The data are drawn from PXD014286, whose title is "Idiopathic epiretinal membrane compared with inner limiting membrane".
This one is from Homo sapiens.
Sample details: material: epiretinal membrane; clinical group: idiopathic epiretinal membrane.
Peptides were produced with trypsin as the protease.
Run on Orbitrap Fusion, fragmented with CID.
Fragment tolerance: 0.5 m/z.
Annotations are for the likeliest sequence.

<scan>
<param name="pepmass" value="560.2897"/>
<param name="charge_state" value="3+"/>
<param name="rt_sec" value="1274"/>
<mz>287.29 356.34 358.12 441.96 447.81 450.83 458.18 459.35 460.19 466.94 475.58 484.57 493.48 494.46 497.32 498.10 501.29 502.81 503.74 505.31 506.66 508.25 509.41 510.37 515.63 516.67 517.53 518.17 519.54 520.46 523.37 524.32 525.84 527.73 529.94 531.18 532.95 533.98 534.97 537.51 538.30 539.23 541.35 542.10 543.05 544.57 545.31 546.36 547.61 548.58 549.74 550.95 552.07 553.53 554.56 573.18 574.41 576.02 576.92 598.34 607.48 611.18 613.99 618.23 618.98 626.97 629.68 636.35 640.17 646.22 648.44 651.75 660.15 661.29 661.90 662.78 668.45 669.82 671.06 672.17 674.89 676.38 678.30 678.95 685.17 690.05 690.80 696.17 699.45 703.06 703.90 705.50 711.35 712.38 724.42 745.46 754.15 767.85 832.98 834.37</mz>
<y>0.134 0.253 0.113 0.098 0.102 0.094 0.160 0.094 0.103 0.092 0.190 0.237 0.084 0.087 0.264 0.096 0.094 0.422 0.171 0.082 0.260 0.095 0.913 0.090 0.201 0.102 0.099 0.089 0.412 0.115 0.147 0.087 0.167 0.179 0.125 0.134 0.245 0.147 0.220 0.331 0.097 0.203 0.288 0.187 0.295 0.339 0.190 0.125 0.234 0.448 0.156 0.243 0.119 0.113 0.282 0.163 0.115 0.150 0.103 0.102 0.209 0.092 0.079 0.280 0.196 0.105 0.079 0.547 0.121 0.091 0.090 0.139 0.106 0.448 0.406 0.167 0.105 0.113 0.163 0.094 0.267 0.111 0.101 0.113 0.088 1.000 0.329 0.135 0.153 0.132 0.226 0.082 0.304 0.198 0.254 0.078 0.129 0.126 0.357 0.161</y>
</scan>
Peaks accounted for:
- 458.18: y4
- 711.35: y7
- 661.29: y14++
- 690.05: y15++
- 754.15: y16++
- 358.12: b4
Best hit: GDQGPSGLAGKPGVPGER 0.98
Chemical formula: C70H115N23O25
Error: +2.3 ppm
Share of listed intensity explained: 11%
Protein: Collagen alpha-2(VIII) chain (COL8A2, P25067)
Measured neutral mass: 1677.847 Da